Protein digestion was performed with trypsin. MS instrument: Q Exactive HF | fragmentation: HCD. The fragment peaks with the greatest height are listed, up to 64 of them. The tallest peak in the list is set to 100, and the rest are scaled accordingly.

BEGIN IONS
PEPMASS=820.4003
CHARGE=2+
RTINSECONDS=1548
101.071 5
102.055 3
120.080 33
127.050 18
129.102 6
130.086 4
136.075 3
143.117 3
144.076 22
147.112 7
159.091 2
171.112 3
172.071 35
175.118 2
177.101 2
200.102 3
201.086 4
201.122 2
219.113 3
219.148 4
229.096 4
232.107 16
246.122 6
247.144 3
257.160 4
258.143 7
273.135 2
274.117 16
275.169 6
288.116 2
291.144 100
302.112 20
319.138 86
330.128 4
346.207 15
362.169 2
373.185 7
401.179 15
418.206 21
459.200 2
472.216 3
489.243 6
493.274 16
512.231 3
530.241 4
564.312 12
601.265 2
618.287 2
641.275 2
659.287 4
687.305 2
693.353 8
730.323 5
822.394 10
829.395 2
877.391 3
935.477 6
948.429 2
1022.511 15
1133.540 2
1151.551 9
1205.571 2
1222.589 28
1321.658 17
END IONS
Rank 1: (cam)-NFVAESIEEAFAQK
Confidence: likely, 65%
Not ruled out: something else, unlikely, 35%
Neutral mass: 1638.786 Da
Assigned peaks: 147.112: y1, 275.169: y2, 346.207: y3, 493.274: y4, 564.312: y5, 693.353: y6, 822.394: y7, 935.477: y8, 1022.511: y9, 1151.551: y10, 1222.589: y11, 1321.658: y12, 172.071: b1, 319.138: b2, 418.206: b3, 489.243: b4, 618.287: b5, 129.102: y1-H2O, 130.086: y1-NH3, 257.160: y2-H2O, 258.143: y2-NH3, 1133.540: y10-H2O, 1205.571: y11-NH3, 302.112: b2-NH3, 401.179: b3-NH3, 472.216: b4-NH3, 687.305: b6-H2O, 144.076: a1, 291.144: a2, 143.117: int. VA-CO, 171.112: int. VA, 200.102: int. AQ, 201.086: int. AE, 201.122: int. SI, 219.113: int. AF, 219.148: int. FV-CO, 247.144: int. FV, 288.116: int. AES, 330.128: int. EEA, 101.071: immonium Q, 102.055: immonium E, 120.080: immonium F